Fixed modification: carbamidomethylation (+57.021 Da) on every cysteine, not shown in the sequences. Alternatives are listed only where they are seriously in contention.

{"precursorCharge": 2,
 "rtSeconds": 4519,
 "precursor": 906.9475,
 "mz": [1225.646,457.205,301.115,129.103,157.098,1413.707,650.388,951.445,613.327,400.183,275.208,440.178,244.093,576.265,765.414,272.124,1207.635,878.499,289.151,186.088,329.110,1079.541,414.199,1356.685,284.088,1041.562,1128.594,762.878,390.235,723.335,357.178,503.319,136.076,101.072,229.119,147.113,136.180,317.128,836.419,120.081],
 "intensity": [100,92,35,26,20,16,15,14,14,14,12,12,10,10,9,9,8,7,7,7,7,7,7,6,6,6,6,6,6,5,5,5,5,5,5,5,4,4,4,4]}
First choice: (+43.01)-IDQGMPSYLDFLDKK
Certainty: very likely, 90%
Other candidates: nothing close
Modifications: carbamylation on the N-terminus | Molecular formula: C81H125N19O26S | Theoretical neutral mass: 1811.8764 Da | Error: +2.2 ppm | Protein: Protein CutA homolog (LOC116297729, A0A6P8I2X6) | Observed mass: 1811.880 Da | Order not fixed by the main ion series: none
Matched peaks: immonium Q = 101.072; immonium F = 120.081; a1 = 129.103; immonium Y = 136.076; y1 = 147.113; b1 = 157.098; internal QG = 186.088; internal LD = 229.119; internal DQ = 244.093; b2 = 272.124; y2 = 275.208; internal DQG = 301.115; internal QGM = 317.128; y3 = 390.235; b3 = 400.183; b4-NH3 = 440.178; b4 = 457.205; y4 = 503.319; internal PSYLD = 576.265; y10 2+ = 613.327; y5 = 650.388; internal PSYLDF = 723.335; y13-NH3 2+ = 762.878; y6 = 765.414; y7 = 878.499; y8 = 1041.562; y9 = 1128.594; y10-H2O = 1207.635; y10 = 1225.646; y11 = 1356.685; y12 = 1413.707

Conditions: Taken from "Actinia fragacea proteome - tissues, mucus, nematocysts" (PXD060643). Material from Actinia fragacea was analysed. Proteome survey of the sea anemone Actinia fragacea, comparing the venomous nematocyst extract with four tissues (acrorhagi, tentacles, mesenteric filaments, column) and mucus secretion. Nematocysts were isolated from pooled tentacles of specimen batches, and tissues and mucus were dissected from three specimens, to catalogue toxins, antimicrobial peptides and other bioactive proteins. Recorded for this sample: extract: SDT buffer protein extract, trypsin digest. The proteins underwent trypsin digestion. Peptides were fragmented with HCD and the spectra were recorded on Q Exactive HF.